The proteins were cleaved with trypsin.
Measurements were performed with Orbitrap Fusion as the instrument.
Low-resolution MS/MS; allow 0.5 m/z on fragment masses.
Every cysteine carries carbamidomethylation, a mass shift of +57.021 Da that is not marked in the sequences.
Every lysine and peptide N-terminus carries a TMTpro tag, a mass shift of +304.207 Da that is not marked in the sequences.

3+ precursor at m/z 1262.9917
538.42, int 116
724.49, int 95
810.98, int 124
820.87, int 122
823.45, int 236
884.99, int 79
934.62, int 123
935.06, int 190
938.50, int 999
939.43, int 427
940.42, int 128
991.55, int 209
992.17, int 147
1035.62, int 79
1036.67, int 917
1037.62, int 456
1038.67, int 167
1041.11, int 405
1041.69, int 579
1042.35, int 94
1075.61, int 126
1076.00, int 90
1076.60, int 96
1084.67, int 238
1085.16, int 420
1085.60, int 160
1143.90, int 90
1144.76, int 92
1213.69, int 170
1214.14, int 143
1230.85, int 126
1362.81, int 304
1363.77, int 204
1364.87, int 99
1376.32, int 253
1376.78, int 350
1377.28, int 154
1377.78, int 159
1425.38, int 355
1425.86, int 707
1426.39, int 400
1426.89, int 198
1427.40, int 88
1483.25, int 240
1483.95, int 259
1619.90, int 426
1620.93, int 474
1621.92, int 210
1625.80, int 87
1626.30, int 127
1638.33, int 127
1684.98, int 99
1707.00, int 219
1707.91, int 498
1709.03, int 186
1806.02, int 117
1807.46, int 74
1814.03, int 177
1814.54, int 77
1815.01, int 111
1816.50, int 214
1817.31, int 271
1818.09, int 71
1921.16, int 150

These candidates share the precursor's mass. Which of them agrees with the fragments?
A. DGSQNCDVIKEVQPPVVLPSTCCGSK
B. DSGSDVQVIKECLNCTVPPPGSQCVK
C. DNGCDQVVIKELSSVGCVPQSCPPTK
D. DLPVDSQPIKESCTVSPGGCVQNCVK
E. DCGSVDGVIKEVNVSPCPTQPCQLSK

DCGSVDGVIKEVNVSPCPTQPCQLSK, option E.

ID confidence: secure
Marked peaks: {"538.42": "y(2)", "1036.67": "y(6)", "1362.81": "y(9)", "1619.90": "y(11)", "1707.00": "y(12)", "1806.02": "y(13)", "1425.38": "y(20) 2+", "1483.25": "y(21) 2+", "724.49": "b(4)", "823.45": "b(5)", "938.50": "b(6)", "820.87": "b(10) 2+", "884.99": "b(11) 2+", "934.62": "b(12) 2+", "991.55": "b(13) 2+", "1041.11": "b(14) 2+", "1084.67": "b(15) 2+", "1376.32": "b(20) 2+", "1625.80": "b(24) 2+", "1075.61": "b(15)-H2O 2+", "939.43": "b(6) iso1", "1037.62": "y(6) iso1", "1363.77": "y(9) iso1", "1620.93": "y(11) iso1"}